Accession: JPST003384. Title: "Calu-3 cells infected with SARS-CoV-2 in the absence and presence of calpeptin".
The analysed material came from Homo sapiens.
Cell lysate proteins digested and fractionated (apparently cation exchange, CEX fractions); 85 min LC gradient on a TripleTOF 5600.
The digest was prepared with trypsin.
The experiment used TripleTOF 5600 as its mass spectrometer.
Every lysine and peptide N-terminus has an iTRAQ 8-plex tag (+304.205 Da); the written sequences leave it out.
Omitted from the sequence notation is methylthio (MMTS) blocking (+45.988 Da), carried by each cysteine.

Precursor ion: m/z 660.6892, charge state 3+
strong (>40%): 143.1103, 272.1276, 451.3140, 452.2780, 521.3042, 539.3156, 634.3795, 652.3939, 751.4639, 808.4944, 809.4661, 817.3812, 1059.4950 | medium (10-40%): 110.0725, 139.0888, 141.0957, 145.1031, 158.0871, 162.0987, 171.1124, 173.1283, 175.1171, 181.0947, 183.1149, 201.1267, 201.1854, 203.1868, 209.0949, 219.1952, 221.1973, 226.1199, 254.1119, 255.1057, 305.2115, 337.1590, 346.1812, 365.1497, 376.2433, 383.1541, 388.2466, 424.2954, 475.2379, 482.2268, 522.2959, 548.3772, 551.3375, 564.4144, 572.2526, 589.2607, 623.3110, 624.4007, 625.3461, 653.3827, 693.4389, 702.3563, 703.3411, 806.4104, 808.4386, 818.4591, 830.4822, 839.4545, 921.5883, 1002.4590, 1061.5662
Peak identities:
| m/z | ion |
|---|---|
| 751.4639 | b4 |
| 452.2780 | b1 |
| 1059.4950 | y10 |
| 808.4944 | b5 |
| 652.3939 | b3 |
| 634.3795 | b3-H2O |
| 521.3042 | b2-H2O |
| 817.3812 | y7 |
| 539.3156 | b2 |
| 346.1812 | y3 |
| 589.2607 | y5 |
| 624.4007 | a3 |
| 175.1171 | y1 |
| 305.2115 | tag ion |
| 702.3563 | y6 |
| 171.1124 | internal GI |
| 572.2526 | y5-NH3 |
| 1002.4590 | y9 |
| 921.5883 | b6 |
Candidates, best first:
1) FSLVGIGGQDLNEGNR | high, 99%
Formula: C78[13C]7H138N25[15N]O28; Calculated mass: 1979.0379 Da; Precursor error: +4.0 ppm; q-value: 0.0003; Protein match: Plastin-2 (LCP1, P13796); Residues: 473-488; Protein's organism: Homo sapiens; Precursor neutral mass: 1979.046 Da; Residues whose order the peaks leave open: G8-Q9, N12-E13, G14-N15